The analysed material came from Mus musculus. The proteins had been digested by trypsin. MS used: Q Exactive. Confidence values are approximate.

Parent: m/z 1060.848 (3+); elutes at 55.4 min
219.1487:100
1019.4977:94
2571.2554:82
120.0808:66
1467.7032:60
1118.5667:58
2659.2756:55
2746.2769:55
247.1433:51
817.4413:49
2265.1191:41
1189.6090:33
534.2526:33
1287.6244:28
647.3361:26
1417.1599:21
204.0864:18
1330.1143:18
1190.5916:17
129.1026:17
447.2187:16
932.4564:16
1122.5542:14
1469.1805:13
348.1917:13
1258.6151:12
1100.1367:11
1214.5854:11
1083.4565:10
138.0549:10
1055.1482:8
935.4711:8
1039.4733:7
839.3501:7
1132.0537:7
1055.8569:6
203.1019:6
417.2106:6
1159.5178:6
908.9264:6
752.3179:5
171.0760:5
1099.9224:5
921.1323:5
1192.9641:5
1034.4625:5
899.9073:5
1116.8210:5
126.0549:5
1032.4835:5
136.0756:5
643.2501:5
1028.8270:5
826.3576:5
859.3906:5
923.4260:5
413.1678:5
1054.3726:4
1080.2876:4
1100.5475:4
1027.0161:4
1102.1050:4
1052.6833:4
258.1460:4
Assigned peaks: 120.0808 [immonium F], 129.1026 [y1-H2O], 136.0756 [immonium Y], 219.1487 [a2], 247.1433 [b2], 258.1460 [y2-H2O], 348.1917 [b3], 417.2106 [b4-H2O], 447.2187 [y4], 534.2526 [y5], 647.3361 [y6], 817.4413 [y8], 932.4564 [y9], 1019.4977 [y10], 1100.5475 [y11-H2O], 1118.5667 [y11], 1189.6090 [y12], 1214.5854 [y25²⁺], 1258.6151 [b27-H2O²⁺], 1417.1599 [y30²⁺], 1467.7032 [y31²⁺], 2265.1191 [y24], 2659.2756 [y28], 2746.2769 [y29]
Interpretation: FVTSSSGSYGGVRGGSFSGTLAVSDGLLSGNEK
Probability correct: 0.90
PTMs: none
Chemical formula: C136H214N38O50
Theoretical neutral mass: 3179.5371 Da
Matched intensity: 69%
Cleavages seen: 14 of 32
Protein: Keratin, type I cytoskeletal 19 (Krt19, P19001)
Organism: Mus musculus
Precursor neutral mass: 3179.522 Da
Residues whose order the peaks leave open: F1-V2, S6-S8, G10-L21, G26-L27, G30-K33